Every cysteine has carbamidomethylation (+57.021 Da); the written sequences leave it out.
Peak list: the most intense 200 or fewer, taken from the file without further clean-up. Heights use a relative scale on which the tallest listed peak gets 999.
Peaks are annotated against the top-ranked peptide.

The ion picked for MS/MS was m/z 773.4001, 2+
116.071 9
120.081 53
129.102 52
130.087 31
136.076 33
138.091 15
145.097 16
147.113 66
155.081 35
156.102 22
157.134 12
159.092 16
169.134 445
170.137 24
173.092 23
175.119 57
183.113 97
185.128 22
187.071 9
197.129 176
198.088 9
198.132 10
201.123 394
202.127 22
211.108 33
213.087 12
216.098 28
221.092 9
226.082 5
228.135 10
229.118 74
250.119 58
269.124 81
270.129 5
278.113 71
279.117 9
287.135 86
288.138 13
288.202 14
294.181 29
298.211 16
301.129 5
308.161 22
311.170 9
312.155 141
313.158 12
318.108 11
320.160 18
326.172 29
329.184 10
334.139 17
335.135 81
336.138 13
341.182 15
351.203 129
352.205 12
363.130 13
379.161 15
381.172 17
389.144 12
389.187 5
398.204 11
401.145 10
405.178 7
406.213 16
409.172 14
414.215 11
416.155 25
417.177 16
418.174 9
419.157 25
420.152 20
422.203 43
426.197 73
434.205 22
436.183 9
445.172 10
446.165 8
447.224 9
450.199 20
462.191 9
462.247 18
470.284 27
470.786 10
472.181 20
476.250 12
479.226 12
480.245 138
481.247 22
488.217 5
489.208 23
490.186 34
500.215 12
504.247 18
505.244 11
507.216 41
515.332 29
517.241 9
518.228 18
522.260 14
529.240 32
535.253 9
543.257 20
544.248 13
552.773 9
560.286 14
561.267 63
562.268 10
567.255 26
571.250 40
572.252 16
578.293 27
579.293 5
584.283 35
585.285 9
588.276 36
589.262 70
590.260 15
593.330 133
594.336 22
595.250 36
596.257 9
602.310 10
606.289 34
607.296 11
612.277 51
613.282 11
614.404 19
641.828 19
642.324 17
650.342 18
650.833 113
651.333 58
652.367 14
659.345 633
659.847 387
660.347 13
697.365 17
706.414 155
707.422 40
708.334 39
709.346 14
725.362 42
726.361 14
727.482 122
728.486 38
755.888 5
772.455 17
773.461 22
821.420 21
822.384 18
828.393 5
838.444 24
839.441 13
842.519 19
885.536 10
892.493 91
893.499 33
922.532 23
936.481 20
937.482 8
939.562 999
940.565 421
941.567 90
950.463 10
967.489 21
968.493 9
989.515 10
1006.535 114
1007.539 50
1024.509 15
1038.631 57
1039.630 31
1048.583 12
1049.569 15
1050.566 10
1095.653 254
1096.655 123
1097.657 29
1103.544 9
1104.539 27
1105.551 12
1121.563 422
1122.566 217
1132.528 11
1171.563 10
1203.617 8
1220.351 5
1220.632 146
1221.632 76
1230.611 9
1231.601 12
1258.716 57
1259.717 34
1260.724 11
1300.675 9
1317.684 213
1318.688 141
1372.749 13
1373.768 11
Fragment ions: 147.11 -> y1 +K, 294.18 -> y2 +F, 351.20 -> y3 +G, 480.25 -> y4 +E, 593.33 -> y5 +I, 706.41 -> y6 +L, 892.49 -> y7 +W, 1006.54 -> y8 +N, 1121.56 -> y9 +D, 1220.63 -> y10 +V, 1317.68 -> y11 +P, 659.35 -> y11^2, 229.12 -> b2 +EV, 326.17 -> b3 +P, 129.10 -> y1-H2O, 130.09 -> y1-NH3, 989.52 -> y8-NH3, 1103.54 -> y9-H2O, 1104.54 -> y9-NH3, 552.77 -> y9-NH3^2, 602.31 -> y10-NH3^2, 650.34 -> y11-H2O^2, 650.83 -> y11-NH3^2, 211.11 -> b2-H2O, 308.16 -> b3-H2O, 522.26 -> b5-H2O, 822.38 -> b7-H2O, 201.12 -> a2, 169.13 -> int. VP-CO, 187.07 -> int. EG, 197.13 -> int. VP, 301.13 -> int. NW, 312.16 -> int. PVD, 334.14 -> int. EGF, 414.22 -> int. NWL, 416.16 -> int. DNW, 426.20 -> int. PVDN, 447.22 -> int. IEGF, 529.24 -> int. DNWL, 612.28 -> int. PVDNW, 725.36 -> int. PVDNWL, 120.08 -> F immonium, 159.09 -> W immonium, 170.14 -> int. VP-CO M+1, 198.13 -> int. VP M+1, 202.13 -> a2 M+1, 313.16 -> int. PVD M+1, 352.21 -> y3 M+1, 481.25 -> y4 M+1, 594.34 -> y5 M+1, 613.28 -> int. PVDNW M+1, 651.33 -> y11-NH3^2 M+1, 659.85 -> y11^2 M+1, 660.35 -> y11^2 M+2, 707.42 -> y6 M+1, 726.36 -> int. PVDNWL M+1, 893.50 -> y7 M+1, 1007.54 -> y8 M+1, 1105.55 -> y9-NH3 M+1, 1122.57 -> y9 M+1, 1221.63 -> y10 M+1, 1318.69 -> y11 M+1
Match: EVPVDNWLIEGFK
ID confidence: very high, 99%
Chemical formula: C73H108N16O21
Bonds covered: 11 of 12
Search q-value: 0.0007
Protein: Uncharacterized protein (EHO51_02130, A0A3G8M0Y0)
Residues: 83-95
Neutral mass: 1544.786 Da
Order not fixed by the main ion series: E1-V2
Further peaks fit a co-eluting peptide: ATNYGVPDLVNLIR/2 at m/z 772.92, with 173.09 -> b2, 175.12 -> y1, 287.14 -> b3, 288.20 -> y2, 450.20 -> b4, 507.22 -> b5, 515.33 -> y4, 606.29 -> b6, 727.48 -> y6, 939.56 -> y8, 1038.63 -> y9, 1095.65 -> y10, 1258.72 -> y11

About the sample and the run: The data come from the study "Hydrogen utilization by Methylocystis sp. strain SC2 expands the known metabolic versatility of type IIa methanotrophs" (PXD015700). Sample organism: Methylocystis hydrogenophila. Recorded for this sample: strain: SC2; material: cells. Proteolysis: trypsin. Recorded on Q Exactive.